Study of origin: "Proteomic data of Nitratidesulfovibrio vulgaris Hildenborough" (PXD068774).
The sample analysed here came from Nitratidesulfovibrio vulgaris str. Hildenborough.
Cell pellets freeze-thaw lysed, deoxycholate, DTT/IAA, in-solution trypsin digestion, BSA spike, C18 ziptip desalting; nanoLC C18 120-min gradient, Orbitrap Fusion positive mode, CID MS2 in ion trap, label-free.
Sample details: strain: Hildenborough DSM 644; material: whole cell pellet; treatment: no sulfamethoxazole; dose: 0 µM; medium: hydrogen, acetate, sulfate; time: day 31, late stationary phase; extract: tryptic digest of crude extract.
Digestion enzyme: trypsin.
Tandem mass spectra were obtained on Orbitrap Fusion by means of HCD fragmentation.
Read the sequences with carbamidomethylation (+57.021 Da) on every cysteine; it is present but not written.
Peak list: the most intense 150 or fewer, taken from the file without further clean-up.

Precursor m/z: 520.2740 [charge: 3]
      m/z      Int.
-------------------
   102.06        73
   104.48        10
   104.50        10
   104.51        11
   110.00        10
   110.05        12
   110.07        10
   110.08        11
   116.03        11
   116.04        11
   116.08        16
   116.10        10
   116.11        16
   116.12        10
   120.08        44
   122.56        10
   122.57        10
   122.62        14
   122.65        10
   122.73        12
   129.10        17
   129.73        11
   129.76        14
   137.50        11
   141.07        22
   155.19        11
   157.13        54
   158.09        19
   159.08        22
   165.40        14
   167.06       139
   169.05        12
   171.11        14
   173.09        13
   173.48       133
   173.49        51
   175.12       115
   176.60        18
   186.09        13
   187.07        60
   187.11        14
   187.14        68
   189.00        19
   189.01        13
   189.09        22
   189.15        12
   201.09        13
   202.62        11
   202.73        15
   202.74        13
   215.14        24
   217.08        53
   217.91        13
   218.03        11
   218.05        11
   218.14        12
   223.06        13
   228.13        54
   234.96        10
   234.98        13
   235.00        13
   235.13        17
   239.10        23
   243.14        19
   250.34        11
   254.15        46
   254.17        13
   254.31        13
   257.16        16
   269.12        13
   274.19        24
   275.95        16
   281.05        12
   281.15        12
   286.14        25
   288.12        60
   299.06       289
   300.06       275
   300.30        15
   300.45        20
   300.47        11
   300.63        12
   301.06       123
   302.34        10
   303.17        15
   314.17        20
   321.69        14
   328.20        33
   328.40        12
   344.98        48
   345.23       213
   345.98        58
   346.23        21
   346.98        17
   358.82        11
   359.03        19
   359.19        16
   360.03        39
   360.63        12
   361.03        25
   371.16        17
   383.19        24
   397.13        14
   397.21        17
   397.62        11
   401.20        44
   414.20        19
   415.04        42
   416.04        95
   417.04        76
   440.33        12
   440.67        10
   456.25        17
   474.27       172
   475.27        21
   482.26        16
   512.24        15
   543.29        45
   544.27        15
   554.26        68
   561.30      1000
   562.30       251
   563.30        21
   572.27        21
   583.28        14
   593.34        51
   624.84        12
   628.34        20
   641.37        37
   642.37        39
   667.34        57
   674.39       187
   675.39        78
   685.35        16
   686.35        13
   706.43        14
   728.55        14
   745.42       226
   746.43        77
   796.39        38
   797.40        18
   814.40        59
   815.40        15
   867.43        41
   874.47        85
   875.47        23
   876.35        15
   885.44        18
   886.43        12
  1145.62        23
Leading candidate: ADVQGTLEAISEAVR
Reliability: near certain, 99%
Lower-ranked matches: n/a
Monoisotopic mass: 1557.7999 Da; Precursor error: +0.2 ppm; Explained intensity: 57%; Backbone bonds with an ion: 12 of 14; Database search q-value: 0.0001; Protein match: Translation initiation factor IF-2 (infB, Q72ER1); Organism: Nitratidesulfovibrio vulgaris
Fragment ions: 175.12 [y1], 274.19 [y2], 345.23 [y3], 474.27 [y4], 561.30 [y5], 281.15 [y5^2], 674.39 [y6], 745.42 [y7], 874.47 [y8], 1145.62 [y11], 187.07 [b2], 286.14 [b3], 414.20 [b4], 572.27 [b6], 685.35 [b7], 814.40 [b8], 885.44 [b9], 158.09 [y1-NH3], 257.16 [y2-NH3], 328.20 [y3-NH3], 456.25 [y4-H2O], 543.29 [y5-H2O], 544.27 [y5-NH3], 628.34 [y12-H2O^2], 554.26 [b6-H2O], 667.34 [b7-H2O], 796.39 [b8-H2O], 867.43 [b9-H2O], 159.08 [a2], 171.11 [int. AV], 173.09 [int. EA-CO], 186.09 [int. QG], 187.14 [int. TL-CO], 189.09 [int. SE-CO], 201.09 [int. EA], 215.14 [int. TL], 217.08 [int. SE], 228.13 [int. VQ], 243.14 [int. LE], 288.12 [int. SEA], 314.17 [int. LEA], 401.20 [int. GTLE], 102.06 [imm(E)], 346.23 [y3 iso1], 475.27 [y4 iso1], 562.30 [y5 iso1], 675.39 [y6 iso1], 746.43 [y7 iso1], 797.40 [b8-H2O iso1], 815.40 [b8 iso1], 875.47 [y8 iso1], 886.43 [b9 iso1]